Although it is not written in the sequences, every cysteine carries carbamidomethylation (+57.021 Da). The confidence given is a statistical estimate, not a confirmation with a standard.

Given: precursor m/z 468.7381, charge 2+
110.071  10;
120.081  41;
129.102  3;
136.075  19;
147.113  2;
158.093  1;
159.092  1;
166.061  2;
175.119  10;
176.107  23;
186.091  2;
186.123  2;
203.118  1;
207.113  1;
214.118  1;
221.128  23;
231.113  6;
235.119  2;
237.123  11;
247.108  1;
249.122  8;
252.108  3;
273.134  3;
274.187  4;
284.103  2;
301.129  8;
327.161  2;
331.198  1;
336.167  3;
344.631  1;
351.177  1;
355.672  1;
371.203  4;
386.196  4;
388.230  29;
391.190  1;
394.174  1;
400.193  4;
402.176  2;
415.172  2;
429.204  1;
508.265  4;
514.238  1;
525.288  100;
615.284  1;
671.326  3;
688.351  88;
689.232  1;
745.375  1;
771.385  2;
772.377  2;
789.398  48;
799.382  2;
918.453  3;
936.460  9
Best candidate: FTYHNVR - secure, 99%
Modifications: none
Molecular formula: C43H61N13O11
Monoisotopic mass: 935.4613 Da
Precursor mass error: +0.3 ppm
Explained intensity: 86%
Cleavages seen: 6 of 6
Neutral mass: 935.462 Da
Residues whose order the peaks leave open: none
Ions assigned:
110.071  10 "immonium H";
120.081  41 "immonium F";
129.102  3 "?";
136.075  19 "immonium Y";
147.113  2 "?";
158.093  1 "y_1-NH3+";
159.092  1 "?";
166.061  2 "?";
175.119  10 "y_1+";
176.107  23 "?";
186.091  2 "?";
186.123  2 "int. NV-CO";
203.118  1 "?";
207.113  1 "?";
214.118  1 "int. NV";
221.128  23 "a_2+";
231.113  6 "b_2-H2O+";
235.119  2 "?";
237.123  11 "?";
247.108  1 "?";
249.122  8 "b_2+";
252.108  3 "int. HN";
273.134  3 "int. YH-CO";
274.187  4 "y_2+";
284.103  2 "?";
301.129  8 "int. YH";
327.161  2 "?";
331.198  1 "?";
336.167  3 "y_5-NH3++";
344.631  1 "?";
351.177  1 "int. HNV";
355.672  1 "?";
371.203  4 "y_3-NH3+";
386.196  4 "y_6-H2O++";
388.230  29 "y_3+";
391.190  1 "?";
394.174  1 "b_3-H2O+";
400.193  4 "?";
402.176  2 "int. TYH";
415.172  2 "int. YHN";
429.204  1 "?";
508.265  4 "y_4-NH3+";
514.238  1 "int. YHNV";
525.288  100 "y_4+";
615.284  1 "?";
671.326  3 "y_5-NH3+";
688.351  88 "y_5+";
689.232  1 "?";
745.375  1 "?";
771.385  2 "y_6-H2O+";
772.377  2 "y_6-NH3+";
789.398  48 "y_6+";
799.382  2 "?";
918.453  3 "?";
936.460  9 "precursor+"

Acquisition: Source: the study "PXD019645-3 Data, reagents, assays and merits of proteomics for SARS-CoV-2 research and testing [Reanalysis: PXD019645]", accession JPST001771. Sample details: material: cells. Digestion: trypsin. Measured on Orbitrap Fusion Lumos.